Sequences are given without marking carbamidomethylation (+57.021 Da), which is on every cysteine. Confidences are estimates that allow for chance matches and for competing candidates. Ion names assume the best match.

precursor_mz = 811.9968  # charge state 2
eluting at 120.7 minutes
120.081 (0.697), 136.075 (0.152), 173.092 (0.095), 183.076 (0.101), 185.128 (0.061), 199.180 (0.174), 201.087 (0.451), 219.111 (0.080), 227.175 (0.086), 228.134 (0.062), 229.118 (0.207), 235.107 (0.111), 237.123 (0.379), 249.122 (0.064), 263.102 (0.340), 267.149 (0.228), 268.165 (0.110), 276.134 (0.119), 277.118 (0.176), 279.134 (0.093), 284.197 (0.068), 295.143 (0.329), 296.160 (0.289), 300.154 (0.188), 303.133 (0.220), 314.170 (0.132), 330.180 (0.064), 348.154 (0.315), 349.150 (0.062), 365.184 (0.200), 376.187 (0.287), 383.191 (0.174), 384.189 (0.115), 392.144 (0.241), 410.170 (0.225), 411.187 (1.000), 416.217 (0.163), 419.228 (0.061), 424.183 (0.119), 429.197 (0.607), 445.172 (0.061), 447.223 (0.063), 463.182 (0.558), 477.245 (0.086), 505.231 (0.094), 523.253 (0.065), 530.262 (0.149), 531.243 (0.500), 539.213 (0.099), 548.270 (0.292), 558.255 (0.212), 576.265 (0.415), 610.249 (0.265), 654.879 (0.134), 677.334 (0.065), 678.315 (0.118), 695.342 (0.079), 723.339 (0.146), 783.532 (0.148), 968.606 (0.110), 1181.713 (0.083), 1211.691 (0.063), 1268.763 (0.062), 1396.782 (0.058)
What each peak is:
m/z 783.53: y7+
m/z 968.61: y9+ +GQ
m/z 1181.71: y12+ +GGV
m/z 1268.76: y13+ +S
m/z 227.18: b2+ +IL
m/z 284.20: b3+ +G
m/z 199.18: a2+
Peptide: ILGASGGVGQPLSLLLK
How sure: medium
Precursor neutral mass: 1621.979 Da

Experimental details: Protein cleavage by trypsin. Ions fragmented via HCD.